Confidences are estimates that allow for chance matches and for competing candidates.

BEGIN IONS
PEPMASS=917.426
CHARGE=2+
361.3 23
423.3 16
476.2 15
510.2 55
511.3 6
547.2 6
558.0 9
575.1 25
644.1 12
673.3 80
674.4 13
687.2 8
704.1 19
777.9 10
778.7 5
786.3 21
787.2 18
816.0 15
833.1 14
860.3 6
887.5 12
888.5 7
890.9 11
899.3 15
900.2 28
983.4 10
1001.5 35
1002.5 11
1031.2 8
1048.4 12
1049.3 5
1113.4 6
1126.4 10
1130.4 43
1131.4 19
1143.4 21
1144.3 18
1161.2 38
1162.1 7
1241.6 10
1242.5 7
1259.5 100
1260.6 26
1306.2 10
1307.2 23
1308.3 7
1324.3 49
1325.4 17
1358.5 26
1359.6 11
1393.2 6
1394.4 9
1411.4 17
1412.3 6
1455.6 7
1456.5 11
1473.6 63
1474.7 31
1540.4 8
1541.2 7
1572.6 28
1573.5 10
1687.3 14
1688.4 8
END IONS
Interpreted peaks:
423.3  y3 +FEK
510.2  y4 +S
673.3  y5 +Y
786.3  y6 +I
887.5  y7 +T
1001.5  y8 +N
1130.4  y9 +E
1259.5  y10 +E
1358.5  y11 +V
1473.6  y12 +D
1572.6  y13 +V
860.3  y14^2 +F
361.3  b3 +NFV
476.2  b4 +D
575.1  b5 +V
704.1  b6 +E
833.1  b7 +E
1048.4  b9 +NT
1161.2  b10 +I
1324.3  b11 +Y
1411.4  b12 +S
983.4  y8-H2O
1113.4  y9-NH3
1455.6  y12-H2O
1456.5  y12-NH3
777.9  y13-H2O^2
558.0  b5-NH3
687.2  b6-NH3
1031.2  b9-NH3
1143.4  b10-H2O
1394.4  b12-NH3
547.2  a5
511.3  y4 iso1
674.4  y5 iso1
888.5  y7 iso1
1002.5  y8 iso1
1049.3  b9 iso1
1131.4  y9 iso1
1144.3  b10-H2O iso1
1162.1  b10 iso1
1260.6  y10 iso1
1325.4  b11 iso1
1359.6  y11 iso1
1412.3  b12 iso1
1474.7  y12 iso1
1573.5  y13 iso1
Leading candidate: NFVDVEENTIYSFEK - 99%
Modifications: none
Chemical formula: C83H120N18O29
Bonds covered: 12 of 14
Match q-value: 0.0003
Protein: Cinnamoyl-CoA reductase (Os06g0623300, A3BDP1)
Residues: 278-292
Observed mass: 1832.837 Da

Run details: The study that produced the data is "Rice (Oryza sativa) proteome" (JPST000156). The sample material stems from Oryza sativa. Conditions of this sample: material: undifferentiated cultured cells; extract: tryptic digest; fraction: IEF fraction 1. Cleavage enzyme: trypsin. Data acquired on LTQ Orbitrap. Fragments were measured at unit resolution, so match them within 0.5 m/z.